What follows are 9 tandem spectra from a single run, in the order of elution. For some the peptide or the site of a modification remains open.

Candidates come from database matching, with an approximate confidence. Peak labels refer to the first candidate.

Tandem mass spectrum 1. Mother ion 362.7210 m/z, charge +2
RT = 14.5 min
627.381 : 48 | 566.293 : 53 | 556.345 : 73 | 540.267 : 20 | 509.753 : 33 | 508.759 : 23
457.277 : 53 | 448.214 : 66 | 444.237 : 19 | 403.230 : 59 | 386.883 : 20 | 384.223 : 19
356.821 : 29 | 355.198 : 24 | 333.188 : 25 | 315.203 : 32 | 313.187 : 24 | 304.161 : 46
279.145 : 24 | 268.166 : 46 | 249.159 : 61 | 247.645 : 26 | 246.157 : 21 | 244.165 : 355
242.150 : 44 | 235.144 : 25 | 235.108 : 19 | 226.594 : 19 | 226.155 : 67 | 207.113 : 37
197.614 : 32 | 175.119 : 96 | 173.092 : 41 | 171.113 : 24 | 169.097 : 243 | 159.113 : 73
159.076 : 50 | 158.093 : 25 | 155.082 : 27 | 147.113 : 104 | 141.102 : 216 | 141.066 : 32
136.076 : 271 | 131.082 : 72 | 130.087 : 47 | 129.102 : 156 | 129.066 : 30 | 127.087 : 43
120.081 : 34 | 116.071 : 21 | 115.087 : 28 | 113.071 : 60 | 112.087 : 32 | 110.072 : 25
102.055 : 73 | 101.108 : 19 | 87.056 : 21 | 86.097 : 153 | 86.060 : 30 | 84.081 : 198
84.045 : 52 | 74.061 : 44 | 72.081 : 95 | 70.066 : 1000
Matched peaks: y1 +K 147.11; y2 +P 244.17; y3 +A 315.20; y5 +AA 457.28; y6 +V 556.35; y7 +A 627.38; b2 +PA 169.10; b3 +V 268.17; y1-H2O 129.10; y1-NH3 130.09; y2-H2O 226.16; a2 141.10; int. AV 171.11; int. AVA 242.15; int. AVAA 313.19; Imm-P 70.07; Imm-V 72.08; Imm-K-NH3 84.08; Imm-K 101.11
Leading candidate: PAVAAAPK
Confidence: good
Other contenders: n/a
Cleavages seen: 6 of 7
Neutral mass: 723.427 Da

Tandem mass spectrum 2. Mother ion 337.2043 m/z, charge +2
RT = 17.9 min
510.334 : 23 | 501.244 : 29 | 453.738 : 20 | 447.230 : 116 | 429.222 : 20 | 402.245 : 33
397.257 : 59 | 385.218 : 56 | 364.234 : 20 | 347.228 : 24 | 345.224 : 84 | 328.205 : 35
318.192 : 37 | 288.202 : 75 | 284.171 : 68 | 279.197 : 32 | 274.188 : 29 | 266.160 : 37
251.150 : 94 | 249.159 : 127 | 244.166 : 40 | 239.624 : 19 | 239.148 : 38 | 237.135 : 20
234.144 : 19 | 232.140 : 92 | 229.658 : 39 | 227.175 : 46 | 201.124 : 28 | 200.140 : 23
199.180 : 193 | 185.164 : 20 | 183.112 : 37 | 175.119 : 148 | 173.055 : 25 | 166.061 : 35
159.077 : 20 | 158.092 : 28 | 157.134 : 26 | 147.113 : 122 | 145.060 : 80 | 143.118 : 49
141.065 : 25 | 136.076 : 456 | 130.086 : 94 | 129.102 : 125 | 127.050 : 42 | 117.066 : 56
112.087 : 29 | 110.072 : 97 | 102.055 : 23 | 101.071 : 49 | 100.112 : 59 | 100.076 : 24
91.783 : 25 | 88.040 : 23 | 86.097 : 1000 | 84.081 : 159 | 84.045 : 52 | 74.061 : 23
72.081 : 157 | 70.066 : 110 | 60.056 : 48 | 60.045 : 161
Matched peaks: none
Leading candidate: no confident match
Neutral mass: 672.394 Da

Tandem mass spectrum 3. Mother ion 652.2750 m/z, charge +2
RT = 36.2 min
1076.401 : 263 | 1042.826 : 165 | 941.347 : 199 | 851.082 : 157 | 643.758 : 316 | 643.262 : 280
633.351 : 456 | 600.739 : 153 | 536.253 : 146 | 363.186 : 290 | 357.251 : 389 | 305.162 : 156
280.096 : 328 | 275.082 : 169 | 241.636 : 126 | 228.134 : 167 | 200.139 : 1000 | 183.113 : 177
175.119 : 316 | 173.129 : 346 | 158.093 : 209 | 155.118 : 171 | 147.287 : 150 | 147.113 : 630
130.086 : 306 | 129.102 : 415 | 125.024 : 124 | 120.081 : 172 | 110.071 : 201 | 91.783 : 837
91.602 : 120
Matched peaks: y1 +K 147.11; y1-H2O 129.10; y1-NH3 130.09; p-H2O²⁺ 643.26; p-NH3²⁺ 643.76; Imm-F 120.08
Leading candidate: KC(+57.02)C(+57.02)LFC(+57.02)C(+57.02)QK
Confidence: tentative
Other contenders: n/a
Neutral mass: 1302.535 Da

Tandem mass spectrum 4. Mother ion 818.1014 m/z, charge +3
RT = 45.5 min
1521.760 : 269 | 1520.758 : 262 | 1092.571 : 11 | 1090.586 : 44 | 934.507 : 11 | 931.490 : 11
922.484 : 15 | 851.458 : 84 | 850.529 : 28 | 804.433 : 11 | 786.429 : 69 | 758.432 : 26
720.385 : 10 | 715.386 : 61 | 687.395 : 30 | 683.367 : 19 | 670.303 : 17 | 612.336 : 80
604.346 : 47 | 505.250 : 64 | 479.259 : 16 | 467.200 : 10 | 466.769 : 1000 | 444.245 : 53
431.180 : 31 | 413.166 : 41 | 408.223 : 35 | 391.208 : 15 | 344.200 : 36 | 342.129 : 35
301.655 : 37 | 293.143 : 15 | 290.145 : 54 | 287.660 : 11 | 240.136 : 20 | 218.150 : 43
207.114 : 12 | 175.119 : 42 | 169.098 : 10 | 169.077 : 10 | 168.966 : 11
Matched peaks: none
Leading candidate: unidentified
Neutral mass: 2451.282 Da

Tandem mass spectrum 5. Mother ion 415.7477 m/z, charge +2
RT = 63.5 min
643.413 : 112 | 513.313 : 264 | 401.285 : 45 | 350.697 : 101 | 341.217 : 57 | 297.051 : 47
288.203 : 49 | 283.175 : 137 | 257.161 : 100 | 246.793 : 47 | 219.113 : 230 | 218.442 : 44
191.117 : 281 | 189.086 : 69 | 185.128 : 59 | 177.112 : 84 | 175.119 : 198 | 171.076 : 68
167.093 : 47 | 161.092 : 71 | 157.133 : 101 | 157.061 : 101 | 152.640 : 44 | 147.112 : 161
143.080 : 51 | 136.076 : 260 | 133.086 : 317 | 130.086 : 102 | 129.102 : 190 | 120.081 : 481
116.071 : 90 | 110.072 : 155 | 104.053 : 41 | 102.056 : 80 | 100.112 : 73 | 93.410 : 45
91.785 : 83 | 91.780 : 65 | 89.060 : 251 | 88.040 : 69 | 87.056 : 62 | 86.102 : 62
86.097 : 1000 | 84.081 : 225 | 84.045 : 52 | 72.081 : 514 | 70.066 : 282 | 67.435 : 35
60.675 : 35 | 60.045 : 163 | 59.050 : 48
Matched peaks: y1 +R 175.12; y2 +L 288.20; y4 +PQ 513.31; y4²⁺ 257.16; b2 +AF 219.11; a2 191.12; Imm-P 70.07; Imm-V 72.08; Imm-Q-NH3 84.05; Imm-L/I 86.10; Imm-F 120.08
Leading candidate: AFVPQLR
Confidence: speculative
Other contenders: n/a
Neutral mass: 829.481 Da

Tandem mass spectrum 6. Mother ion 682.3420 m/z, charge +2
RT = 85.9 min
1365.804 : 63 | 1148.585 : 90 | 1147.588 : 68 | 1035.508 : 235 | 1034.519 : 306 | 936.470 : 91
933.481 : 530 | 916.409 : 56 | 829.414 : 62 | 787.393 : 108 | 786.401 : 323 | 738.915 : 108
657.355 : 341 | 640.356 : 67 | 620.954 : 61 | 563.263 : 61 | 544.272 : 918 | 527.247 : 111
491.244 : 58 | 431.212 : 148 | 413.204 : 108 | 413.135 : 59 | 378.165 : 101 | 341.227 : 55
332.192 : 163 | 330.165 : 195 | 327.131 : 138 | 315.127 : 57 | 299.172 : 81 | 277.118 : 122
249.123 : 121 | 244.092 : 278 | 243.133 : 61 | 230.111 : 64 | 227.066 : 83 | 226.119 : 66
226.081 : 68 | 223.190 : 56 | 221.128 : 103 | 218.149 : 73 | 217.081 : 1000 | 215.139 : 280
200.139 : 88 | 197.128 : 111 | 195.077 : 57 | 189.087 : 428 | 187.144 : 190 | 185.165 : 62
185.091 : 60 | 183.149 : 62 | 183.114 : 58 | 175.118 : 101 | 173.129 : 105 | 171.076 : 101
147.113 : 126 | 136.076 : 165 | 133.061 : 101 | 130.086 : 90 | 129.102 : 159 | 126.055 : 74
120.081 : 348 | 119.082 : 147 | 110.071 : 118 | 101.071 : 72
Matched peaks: none
Leading candidate: none found
Neutral mass: 1362.669 Da

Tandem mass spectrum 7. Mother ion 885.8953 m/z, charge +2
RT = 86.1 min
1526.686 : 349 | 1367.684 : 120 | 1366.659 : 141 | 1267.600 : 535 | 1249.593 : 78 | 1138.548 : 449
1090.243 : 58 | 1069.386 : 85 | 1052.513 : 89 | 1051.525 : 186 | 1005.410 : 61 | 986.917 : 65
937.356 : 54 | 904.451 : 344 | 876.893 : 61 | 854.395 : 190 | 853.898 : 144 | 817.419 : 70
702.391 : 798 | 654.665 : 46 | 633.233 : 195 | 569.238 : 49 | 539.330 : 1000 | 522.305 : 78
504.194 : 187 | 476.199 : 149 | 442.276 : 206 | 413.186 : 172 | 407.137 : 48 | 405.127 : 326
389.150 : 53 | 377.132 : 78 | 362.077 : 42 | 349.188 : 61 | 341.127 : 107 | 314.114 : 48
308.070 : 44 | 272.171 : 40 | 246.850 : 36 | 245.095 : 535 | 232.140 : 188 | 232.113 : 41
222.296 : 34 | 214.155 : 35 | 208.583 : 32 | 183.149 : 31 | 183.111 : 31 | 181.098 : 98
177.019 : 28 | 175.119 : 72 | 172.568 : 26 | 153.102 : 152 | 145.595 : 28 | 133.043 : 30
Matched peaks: none
Leading candidate: not identified
Neutral mass: 1769.776 Da

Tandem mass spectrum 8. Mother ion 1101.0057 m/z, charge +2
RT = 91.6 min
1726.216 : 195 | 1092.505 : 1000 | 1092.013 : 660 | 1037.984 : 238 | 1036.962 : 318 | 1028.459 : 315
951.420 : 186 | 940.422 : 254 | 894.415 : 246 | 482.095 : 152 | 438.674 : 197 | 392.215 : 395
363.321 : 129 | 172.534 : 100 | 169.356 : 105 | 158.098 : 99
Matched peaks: none
Leading candidate: unidentified
Neutral mass: 2199.997 Da

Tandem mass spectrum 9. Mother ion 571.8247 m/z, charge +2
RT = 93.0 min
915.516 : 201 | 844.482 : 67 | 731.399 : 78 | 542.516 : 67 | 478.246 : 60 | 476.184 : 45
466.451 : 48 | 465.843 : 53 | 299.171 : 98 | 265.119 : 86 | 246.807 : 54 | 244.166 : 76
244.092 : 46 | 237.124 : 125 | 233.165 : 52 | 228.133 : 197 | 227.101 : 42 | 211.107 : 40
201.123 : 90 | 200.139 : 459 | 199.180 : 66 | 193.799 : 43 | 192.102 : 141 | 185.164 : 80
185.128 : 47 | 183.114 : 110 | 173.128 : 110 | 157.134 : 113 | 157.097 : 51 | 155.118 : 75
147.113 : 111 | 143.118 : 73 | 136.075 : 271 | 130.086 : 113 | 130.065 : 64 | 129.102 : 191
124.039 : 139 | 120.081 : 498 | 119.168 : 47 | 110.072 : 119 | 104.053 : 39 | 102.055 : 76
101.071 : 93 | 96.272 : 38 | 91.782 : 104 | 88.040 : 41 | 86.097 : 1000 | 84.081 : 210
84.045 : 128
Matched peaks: none
Leading candidate: unknown
Neutral mass: 1141.635 Da

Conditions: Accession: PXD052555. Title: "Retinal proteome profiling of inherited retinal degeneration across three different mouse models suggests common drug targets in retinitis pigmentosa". Sampled organism(s): Mus musculus. Retinal proteomes of inherited retinal degeneration mouse models were compared with age- and sex-matched wild-type mice to find shared disease pathways and possible drug targets in retinitis pigmentosa. This set holds the rd10 cohort reared in darkness to postnatal day 28, then moved to cyclic light and sampled at postnatal day 38, with 6 rd10 and 6 wild-type retinas analysed by data-dependent acquisition. Conditions of this sample: material: retina; genotype: wild type; health: healthy; time: postnatal day 38; setting: dark rearing to postnatal day 28, then cyclic light rearing for 9 days; sex: female. Digestion enzyme: trypsin. Instrument: Q Exactive (fragmentation by HCD).